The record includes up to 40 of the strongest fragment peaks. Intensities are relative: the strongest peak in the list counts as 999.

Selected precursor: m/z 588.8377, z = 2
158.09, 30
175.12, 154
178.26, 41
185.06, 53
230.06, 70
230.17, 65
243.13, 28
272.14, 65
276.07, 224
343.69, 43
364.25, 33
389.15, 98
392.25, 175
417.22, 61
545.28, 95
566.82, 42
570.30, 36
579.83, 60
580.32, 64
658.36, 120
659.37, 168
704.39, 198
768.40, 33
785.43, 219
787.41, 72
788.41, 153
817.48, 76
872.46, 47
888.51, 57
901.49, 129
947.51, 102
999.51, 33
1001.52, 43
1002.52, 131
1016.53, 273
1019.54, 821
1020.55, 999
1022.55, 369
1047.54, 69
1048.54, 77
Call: (+304.21)-SPTNLANR (confident, 99%)
PTMs: a TMTpro tag on the N-terminus
Chemical formula: C43[13C]7H86N14[15N]2O16
Precursor mass error: +2.1 ppm
Matched intensity: 21%
Cleavages seen: 5 of 7
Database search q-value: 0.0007
Source protein: Basement membrane-specific heparan sulfate proteoglycan core protein (Hspg2, Q05793)
Residues: 3030-3037
Species: Mus musculus
Marked peaks: 158.09 is y1-NH3, 175.12 is y1, 272.14 is y2-NH3, 364.25 is a1, 392.25 is b1, 570.30 is y5-NH3, 579.83 is parent-H2O^2, 580.32 is parent-NH3^2, 704.39 is b4, 768.40 is y7-NH3, 785.43 is y7, 817.48 is b5, 888.51 is b6

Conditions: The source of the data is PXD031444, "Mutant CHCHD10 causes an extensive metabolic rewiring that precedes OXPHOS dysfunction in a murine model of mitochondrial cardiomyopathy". Derived from Mus musculus. Sample conditions: material: heart. Digestion was done with trypsin. Fragmentation was carried out by HCD, with Orbitrap Fusion Lumos as the instrument.